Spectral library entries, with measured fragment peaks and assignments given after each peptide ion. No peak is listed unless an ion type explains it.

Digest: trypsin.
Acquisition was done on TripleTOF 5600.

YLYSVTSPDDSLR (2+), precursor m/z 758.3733
249.161: 39.8 [a2+]
277.155: 39.8 [b2+]
375.236: 13.4 [y3+]
608.300: 13.2 [b5-H2O+]
702.345: 33.1 [y6+]
890.426: 100.0 [y8+]
989.499: 26.5 [y9+]
1076.530: 53.2 [y10+]
1239.596: 28.3 [y11+]
Certainty: 99%